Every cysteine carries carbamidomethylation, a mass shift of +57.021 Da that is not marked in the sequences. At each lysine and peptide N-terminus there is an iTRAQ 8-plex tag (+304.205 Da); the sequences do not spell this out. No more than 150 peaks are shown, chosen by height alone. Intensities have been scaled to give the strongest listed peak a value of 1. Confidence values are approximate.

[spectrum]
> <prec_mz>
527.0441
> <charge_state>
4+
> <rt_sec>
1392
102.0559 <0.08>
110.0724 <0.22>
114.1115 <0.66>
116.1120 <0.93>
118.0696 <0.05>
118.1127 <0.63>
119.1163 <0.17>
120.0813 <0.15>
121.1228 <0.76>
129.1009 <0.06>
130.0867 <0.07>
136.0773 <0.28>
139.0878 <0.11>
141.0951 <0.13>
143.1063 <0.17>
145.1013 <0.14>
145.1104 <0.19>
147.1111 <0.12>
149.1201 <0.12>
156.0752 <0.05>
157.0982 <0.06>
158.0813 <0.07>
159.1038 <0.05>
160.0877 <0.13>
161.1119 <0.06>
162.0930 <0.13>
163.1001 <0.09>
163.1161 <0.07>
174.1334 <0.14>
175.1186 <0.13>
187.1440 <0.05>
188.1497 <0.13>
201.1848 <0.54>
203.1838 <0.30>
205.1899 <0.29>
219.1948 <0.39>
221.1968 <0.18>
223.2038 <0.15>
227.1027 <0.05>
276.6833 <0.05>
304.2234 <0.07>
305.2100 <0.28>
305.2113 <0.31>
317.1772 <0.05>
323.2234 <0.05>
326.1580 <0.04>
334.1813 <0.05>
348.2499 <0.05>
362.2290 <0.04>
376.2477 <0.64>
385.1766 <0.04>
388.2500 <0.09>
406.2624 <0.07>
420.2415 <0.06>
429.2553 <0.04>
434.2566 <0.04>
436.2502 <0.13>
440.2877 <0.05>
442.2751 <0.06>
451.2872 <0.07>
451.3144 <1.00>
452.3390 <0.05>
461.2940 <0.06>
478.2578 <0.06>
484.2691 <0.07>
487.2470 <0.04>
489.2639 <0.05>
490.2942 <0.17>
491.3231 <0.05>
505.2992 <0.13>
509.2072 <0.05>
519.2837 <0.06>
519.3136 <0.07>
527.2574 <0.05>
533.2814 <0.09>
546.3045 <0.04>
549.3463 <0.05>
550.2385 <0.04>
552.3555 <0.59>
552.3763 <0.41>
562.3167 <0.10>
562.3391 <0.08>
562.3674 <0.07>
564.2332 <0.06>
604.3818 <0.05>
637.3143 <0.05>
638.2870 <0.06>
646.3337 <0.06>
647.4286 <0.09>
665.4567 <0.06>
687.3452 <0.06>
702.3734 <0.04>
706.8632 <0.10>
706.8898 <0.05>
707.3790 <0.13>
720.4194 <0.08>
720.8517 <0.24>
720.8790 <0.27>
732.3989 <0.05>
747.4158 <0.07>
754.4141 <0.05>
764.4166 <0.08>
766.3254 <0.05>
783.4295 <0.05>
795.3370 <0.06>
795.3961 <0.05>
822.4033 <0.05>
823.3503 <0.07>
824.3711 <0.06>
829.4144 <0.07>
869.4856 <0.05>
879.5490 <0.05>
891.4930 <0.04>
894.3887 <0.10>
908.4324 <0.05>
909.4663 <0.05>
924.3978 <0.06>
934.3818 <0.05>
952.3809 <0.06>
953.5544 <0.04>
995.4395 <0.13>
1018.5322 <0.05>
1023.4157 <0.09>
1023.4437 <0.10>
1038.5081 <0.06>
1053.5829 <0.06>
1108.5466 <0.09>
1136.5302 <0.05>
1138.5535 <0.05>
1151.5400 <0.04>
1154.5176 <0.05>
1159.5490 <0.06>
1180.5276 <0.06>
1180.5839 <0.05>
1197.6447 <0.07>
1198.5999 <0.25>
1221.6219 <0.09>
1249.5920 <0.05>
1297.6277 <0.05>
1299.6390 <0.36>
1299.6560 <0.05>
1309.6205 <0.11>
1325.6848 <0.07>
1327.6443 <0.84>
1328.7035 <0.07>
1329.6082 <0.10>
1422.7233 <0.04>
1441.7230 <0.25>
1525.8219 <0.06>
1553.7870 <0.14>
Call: AEGTTYRDELLTK (prob. 0.99)
Chemical formula: C78[13C]14H153N23[15N]2O30
Backbone bonds with an ion: 9 of 12
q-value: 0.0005
Source protein: AP-3 complex subunit delta domain-containing protein (AP3D1, A0ABI8AS10)
Residues the ladder does not order: Y6-D8
Peaks accounted for:
mz,ion
451.3144,y1
552.3555,y2
276.6833,y2++
665.4567,y3
376.2477,b1
505.2992,b2
562.3167,b3
764.4166,b5
1198.5999,b8
1327.6443,b9
720.8790,b10++
1553.7870,b11
647.4286,y3-H2O
909.4663,b6-H2O
533.2814,b7-H2O++
1180.5839,b8-H2O
1309.6205,b9-H2O
1422.7233,b10-H2O
348.2499,a1
1299.6560,a9
1525.8219,a11
102.0559,immonium E
136.0773,immonium Y
305.2113,tag ion
114.1115,reporter ion
116.1120,reporter ion
118.1127,reporter ion
119.1163,reporter ion
121.1228,reporter ion

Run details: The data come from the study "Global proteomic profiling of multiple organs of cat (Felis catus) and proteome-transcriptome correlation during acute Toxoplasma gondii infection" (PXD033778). The sample was sourced from Felis catus. The sample: time: 7 days post-infection. The protease here was trypsin. The measurements were made on TripleTOF 5600.